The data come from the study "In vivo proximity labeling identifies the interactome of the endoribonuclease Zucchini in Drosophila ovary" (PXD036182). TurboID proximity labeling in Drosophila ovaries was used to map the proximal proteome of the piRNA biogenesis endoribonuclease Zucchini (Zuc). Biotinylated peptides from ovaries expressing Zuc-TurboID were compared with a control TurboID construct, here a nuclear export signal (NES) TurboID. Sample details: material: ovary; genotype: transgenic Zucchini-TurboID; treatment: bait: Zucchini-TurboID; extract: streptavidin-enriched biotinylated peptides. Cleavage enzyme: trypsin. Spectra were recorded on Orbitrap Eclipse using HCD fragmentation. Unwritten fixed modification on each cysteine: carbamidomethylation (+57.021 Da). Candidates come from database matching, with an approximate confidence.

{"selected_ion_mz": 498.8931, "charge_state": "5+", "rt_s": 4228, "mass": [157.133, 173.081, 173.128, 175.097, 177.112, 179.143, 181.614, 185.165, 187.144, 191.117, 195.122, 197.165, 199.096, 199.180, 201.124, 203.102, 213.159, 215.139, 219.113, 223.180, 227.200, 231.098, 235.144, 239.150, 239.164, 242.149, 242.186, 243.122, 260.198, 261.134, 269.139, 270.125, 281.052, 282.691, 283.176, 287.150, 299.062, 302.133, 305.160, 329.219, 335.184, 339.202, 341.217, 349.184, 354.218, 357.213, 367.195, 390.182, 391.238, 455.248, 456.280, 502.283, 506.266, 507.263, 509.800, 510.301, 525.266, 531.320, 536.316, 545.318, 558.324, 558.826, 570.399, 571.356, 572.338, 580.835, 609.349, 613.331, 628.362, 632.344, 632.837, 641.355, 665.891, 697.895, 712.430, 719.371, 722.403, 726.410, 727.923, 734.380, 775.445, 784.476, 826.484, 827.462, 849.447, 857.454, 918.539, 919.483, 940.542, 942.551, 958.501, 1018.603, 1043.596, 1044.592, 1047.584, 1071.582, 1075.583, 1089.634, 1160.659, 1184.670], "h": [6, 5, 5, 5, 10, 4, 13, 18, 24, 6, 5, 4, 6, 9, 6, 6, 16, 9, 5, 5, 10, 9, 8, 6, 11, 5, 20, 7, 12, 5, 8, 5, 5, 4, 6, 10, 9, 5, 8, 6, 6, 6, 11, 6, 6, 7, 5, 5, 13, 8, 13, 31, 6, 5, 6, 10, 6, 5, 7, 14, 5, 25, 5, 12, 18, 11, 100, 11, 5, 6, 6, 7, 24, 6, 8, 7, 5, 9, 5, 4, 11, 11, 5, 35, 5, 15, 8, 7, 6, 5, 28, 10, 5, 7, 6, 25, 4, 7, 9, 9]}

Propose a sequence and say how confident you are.
  IKSLKFATEAAITILRIDDMIK - 99%

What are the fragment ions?
- 260.198: y2
- 391.238: y3
- 506.266: y4
- 734.380: y6
- 502.283: y8^2+
- 558.826: y9^2+
- 609.349: y10^2+
- 665.891: y11^2+
- 242.186: b2
- 329.219: b3
- 570.399: b5
- 1018.603: b9
- 509.800: b9^2+
- 1089.634: b10
- 545.318: b10^2+
- 1160.659: b11
- 580.835: b11^2+
- 727.923: y13-18^2+
- 536.316: b10-18^2+
- 302.133: ATE internal
- 357.213: AAIT internal

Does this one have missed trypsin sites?
Number missed: 3, directly after K2, K5 and R16.